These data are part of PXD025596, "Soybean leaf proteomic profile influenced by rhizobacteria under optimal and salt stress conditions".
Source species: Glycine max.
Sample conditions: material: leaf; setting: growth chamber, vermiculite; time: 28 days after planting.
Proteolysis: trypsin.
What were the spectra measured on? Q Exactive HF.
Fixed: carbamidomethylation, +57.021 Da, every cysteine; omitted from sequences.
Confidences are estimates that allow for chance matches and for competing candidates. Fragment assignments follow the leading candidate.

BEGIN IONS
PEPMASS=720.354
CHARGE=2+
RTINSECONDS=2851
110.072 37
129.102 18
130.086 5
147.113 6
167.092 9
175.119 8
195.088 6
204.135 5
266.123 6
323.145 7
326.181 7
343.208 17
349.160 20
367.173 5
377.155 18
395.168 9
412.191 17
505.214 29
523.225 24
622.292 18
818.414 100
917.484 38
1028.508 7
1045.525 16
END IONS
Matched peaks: 110.072 is imm H, 167.092 is internal GH-28, 175.119 is y1, 195.088 is internal GH, 266.123 is internal HQ, 323.145 is internal GHQ, 326.181 is y3-17, 343.208 is y3, 367.173 is a4, 377.155 is b4-18, 395.168 is b4, 505.214 is b5-18, 523.225 is b5, 622.292 is b6, 818.414 is y7, 917.484 is y8, 1028.508 is y9-17
Ranking:
- EAGHQVPSYQPAR | 90%
Elemental formula: C62H94N20O20
Calculated monoisotopic mass: 1438.6953 Da
Cleavages seen: 5 of 12
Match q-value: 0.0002
Measured neutral mass: 1438.693 Da